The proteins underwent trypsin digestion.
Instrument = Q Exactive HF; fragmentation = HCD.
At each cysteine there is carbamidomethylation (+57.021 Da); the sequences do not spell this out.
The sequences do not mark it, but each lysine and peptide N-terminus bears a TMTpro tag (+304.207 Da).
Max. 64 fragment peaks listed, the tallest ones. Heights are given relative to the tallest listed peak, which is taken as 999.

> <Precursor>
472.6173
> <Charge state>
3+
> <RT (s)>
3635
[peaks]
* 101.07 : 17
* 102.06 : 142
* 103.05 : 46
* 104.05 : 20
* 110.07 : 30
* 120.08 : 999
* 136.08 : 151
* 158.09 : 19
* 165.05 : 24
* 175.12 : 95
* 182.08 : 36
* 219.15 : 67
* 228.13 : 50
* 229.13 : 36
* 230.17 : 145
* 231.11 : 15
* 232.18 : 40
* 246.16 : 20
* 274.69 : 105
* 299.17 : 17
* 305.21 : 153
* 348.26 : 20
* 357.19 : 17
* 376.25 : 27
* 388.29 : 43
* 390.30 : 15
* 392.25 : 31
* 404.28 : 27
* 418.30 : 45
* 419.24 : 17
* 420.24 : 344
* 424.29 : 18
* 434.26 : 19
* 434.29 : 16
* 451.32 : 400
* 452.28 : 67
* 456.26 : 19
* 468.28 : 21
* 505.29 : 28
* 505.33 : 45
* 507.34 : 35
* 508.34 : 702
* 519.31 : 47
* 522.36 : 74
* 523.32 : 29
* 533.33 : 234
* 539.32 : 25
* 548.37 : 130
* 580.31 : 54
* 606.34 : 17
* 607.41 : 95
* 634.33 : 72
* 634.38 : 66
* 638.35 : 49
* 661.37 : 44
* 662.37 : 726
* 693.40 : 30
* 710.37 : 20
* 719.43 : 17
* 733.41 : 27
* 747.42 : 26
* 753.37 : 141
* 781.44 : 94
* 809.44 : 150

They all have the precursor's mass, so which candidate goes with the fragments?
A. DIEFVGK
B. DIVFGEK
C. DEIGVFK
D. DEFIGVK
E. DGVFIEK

A = DIEFVGK. b and y ions with a match: 7 for A, 3 for B, 4 for C, 5 for D and 2 for E.

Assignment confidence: secure, 98%
Fragment assignments: imm E (102.06); imm F (120.08); intact tag (305.21); a1 (392.25); b1 (420.24); y1-NH3 (434.29); y1 (451.32); a2 (505.33); y2 (508.34); b2 (533.33); y3 (607.41); a3 (634.38); b3 (662.37); a4 (781.44); b4 (809.44)